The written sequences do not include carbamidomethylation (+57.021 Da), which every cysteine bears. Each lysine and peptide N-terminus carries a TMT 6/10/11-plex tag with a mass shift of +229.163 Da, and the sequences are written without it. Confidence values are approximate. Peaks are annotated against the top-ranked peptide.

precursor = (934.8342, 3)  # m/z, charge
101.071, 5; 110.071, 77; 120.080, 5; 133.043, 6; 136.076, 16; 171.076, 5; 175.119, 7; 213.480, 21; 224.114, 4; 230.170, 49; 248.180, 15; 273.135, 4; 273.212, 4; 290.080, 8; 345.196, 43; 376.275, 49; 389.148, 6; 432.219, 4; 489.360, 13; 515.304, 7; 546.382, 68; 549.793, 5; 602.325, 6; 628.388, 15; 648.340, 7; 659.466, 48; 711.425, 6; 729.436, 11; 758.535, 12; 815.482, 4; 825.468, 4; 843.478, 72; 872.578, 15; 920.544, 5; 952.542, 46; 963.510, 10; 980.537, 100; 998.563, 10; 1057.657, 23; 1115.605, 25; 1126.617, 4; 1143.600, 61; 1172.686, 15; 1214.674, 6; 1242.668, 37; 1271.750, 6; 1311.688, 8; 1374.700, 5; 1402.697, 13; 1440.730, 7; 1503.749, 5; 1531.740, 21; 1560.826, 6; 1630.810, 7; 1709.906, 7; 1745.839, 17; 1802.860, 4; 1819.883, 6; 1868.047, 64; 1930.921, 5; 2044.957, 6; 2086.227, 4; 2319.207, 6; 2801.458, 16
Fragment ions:
376.275  y1
489.360  y2
546.382  y3
659.466  y4
758.535  y5
872.578  y6
1057.657  y8
1172.686  y9
1271.750  y10
1560.826  y12
345.196  b1
515.304  b3
628.388  b4
729.436  b5
843.478  b6
980.537  b7
1143.600  b8
1242.668  b9
1402.697  b10
1531.740  b11
1630.810  b12
1745.839  b13
1802.860  b14
1930.921  b15
2044.957  b16
711.425  b5-H2O
825.468  b6-H2O
963.510  b7-NH3
815.482  a6
952.542  a7
1115.605  a8
1214.674  a9
1374.700  a10
1503.749  a11
290.080  CE internal
389.148  VCE internal
101.071  immonium Q
110.071  immonium H
133.043  immonium C(cam)
136.076  immonium Y
230.170  cleaved tag
Putative peptide: N[+0.9840]GLLTNHYVCEVDGQNVIGLK
Posterior probability: 0.99
Competing matches: -
PTMs: deamidation on N1 | Monoisotopic mass: 2801.4788 Da | Share of listed intensity explained: 81%

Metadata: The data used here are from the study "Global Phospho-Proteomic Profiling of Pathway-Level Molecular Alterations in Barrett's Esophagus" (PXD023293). Sample organism: Homo sapiens. Sample details: material: esophageal biopsy; multiplexed: Barrett's esophagus, paired adjacent normal and non-Barrett's control biopsies. Digestion protease: trypsin. For these measurements the instrument was Q Exactive HF-X. The software merged each recognised isotope cluster into one peak at charge 1.